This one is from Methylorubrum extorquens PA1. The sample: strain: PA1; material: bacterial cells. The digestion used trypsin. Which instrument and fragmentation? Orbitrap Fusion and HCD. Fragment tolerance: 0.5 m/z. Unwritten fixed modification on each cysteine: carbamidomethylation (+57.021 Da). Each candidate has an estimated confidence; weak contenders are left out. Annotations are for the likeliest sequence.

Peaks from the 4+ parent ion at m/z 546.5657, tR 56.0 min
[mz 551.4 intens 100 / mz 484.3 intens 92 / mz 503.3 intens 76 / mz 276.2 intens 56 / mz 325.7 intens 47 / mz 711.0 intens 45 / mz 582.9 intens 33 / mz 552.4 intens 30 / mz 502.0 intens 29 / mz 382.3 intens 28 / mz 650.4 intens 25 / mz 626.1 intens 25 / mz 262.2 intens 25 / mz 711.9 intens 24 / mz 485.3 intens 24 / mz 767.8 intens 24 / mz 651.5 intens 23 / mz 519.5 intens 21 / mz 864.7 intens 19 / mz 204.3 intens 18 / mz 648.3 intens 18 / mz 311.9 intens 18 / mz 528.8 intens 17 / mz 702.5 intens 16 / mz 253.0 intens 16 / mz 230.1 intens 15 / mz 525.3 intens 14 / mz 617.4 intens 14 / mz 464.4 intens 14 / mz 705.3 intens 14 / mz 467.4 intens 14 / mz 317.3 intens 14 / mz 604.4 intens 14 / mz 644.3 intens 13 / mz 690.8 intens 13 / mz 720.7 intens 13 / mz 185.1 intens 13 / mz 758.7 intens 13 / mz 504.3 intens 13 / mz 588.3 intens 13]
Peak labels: y4 (484.3), y6 +HV (720.7), y8 +GS (864.7), y12++ (626.1), y14++ +GL (711.0), y15++ +I (767.8), b5 (551.4), b5++ (276.2), b6 +V (650.4), b6++ (325.7), b7++ +I (382.3), b10-H2O++ (502.0), b9++ or y4-NH3 (467.4), y4 iso1 (485.3), b5 iso1 (552.4)
Possible sequences:
  ERGAHVIGLSVLSGSHVPLVR - highly likely
Theoretical neutral mass: 2182.2335 Da
Backbone bonds with an ion: 7 of 20
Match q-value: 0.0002
From protein: Protein meaA (KEC54_01200, A0AAX3WFR7)
Neutral mass: 2182.234 Da